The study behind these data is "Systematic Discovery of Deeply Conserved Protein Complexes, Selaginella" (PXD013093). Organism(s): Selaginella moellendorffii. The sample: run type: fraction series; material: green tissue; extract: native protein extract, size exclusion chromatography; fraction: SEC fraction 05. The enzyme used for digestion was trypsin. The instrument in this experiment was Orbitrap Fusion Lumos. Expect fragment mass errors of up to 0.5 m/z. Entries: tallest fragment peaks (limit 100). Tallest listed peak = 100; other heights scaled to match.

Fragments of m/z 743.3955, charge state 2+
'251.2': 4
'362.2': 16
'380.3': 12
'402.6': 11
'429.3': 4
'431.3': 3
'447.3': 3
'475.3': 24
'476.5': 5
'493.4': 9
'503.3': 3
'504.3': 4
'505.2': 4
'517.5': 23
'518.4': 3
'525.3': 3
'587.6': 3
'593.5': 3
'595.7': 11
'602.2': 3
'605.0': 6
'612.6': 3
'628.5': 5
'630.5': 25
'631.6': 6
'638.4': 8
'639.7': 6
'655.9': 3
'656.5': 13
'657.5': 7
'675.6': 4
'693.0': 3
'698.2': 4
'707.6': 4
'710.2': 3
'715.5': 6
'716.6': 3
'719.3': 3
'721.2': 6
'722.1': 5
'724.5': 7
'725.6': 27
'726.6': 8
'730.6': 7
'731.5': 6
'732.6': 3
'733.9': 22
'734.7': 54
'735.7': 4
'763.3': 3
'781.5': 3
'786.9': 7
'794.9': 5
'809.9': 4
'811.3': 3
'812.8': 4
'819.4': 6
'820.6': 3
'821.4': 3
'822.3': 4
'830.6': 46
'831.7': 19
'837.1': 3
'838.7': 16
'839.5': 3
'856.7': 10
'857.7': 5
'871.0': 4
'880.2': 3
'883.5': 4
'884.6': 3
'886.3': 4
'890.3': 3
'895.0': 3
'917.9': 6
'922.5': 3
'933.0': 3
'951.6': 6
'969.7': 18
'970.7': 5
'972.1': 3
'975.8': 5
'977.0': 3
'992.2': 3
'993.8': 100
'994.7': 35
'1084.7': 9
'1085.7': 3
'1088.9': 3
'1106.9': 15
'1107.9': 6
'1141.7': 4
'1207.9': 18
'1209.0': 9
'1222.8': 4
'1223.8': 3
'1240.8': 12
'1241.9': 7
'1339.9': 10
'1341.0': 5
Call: DYTIYSLIDGVVK, probability 99%
PTMs: none; Elemental formula: C69H108N14O22; Monoisotopic mass: 1484.7763 Da; Mass error: +0.1 ppm; Explained intensity: 74%; Bonds covered: 10 of 12; Neutral mass: 1484.776 Da
Assignments:
y4	402.6
y5	517.5
y6	630.5
y8	830.6
y9	993.8
y10	1106.9
y11	1207.9
b3	380.3
b4	493.4
b5	656.5
b7	856.7
b8	969.7
b9	1084.7
b10	1141.7
b11	1240.8
b12	1339.9
y6-H2O	612.6
y8-H2O	812.8
y9-H2O	975.8
y10-H2O	1088.9
y11-H2O(2+)	595.7
b3-H2O	362.2
b4-H2O	475.3
b5-H2O	638.4
b7-H2O	838.7
b8-H2O	951.6
b11-H2O	1222.8
a2	251.2
a5	628.5
a6	715.5
b6-H2O or y7-H2O	725.6
parent-H2O(2+)	734.7
b4-H2O isotope	476.5
y5 isotope	518.4
y6 isotope	631.6
b5 isotope	657.5
y8 isotope	831.7
b7-H2O isotope	839.5
b7 isotope	857.7
b8 isotope	970.7
y9-H2O isotope	977.0
y9 isotope	994.7
b9 isotope	1085.7
y10 isotope	1107.9
y11 isotope	1209.0
b11-H2O isotope	1223.8
b11 isotope	1241.9
b12 isotope	1341.0